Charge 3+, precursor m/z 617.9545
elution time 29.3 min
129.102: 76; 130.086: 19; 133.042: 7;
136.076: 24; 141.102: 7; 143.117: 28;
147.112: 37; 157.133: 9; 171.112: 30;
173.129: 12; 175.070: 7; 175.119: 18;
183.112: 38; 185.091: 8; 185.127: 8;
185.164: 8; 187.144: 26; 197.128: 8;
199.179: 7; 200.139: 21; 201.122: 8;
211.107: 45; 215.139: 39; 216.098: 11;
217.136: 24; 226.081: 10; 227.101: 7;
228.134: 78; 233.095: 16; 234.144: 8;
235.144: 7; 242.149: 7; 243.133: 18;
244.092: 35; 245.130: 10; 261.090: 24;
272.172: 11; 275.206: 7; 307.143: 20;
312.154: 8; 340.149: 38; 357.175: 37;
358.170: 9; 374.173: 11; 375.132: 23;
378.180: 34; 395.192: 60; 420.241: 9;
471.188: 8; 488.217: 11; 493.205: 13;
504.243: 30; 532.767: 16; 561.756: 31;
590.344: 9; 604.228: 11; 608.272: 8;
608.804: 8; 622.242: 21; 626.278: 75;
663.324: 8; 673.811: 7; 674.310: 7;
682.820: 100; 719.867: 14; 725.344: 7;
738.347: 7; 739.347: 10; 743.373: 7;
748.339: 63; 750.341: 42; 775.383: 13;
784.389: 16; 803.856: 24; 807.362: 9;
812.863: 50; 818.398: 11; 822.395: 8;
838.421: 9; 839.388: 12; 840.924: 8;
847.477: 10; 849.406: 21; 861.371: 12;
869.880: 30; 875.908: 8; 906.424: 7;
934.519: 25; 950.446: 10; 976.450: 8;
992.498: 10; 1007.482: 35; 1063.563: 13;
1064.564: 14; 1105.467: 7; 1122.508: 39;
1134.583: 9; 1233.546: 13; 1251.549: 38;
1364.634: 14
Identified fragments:
* 129.10 = y1-H2O
* 130.09 = y1-NH3
* 133.04 = immonium C(cam)
* 147.11 = y1
* 173.13 = internal TV-CO
* 183.11 = internal TV-H2O
* 200.14 = a2
* 201.12 = internal TV
* 211.11 = b2-NH3
* 215.14 = internal IE-CO
* 216.10 = internal NE-CO
* 217.14 = internal MI-CO
* 226.08 = internal NE-H2O
* 228.13 = b2
* 233.10 = internal EM-CO
* 243.13 = internal IE
* 244.09 = internal NE
* 245.13 = internal MI
* 261.09 = internal EM
* 307.14 = y2
* 340.15 = b3-NH3
* 357.18 = b3
* 374.17 = internal EMI
* 375.13 = internal NEM
* 378.18 = y3
* 471.19 = b4-NH3
* 488.22 = b4
* 493.21 = y4
* 504.24 = y9++
* 561.76 = y10++
* 622.24 = y5
* 626.28 = y11++
* 673.81 = y12-H2O++
* 674.31 = y12-NH3++
* 682.82 = y12++
* 748.34 = y13++
* 750.34 = y6
* 803.86 = y14-H2O++
* 812.86 = y14++
* 849.41 = y7
* 861.37 = y15-NH3++
* 869.88 = y15++
* 1007.48 = y9
* 1122.51 = y10
* 1233.55 = y11-H2O
* 1251.55 = y11
* 1364.63 = y12
Peptide: LNEMIEDGTVKEDAC(+57.02)K [99%]
Chemical formula: C75H126N20O30S2
Intensity explained: 69%
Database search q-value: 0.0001
Residues whose order the peaks leave open: G8-T9

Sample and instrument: The protein sample was treated with trypsin for digestion.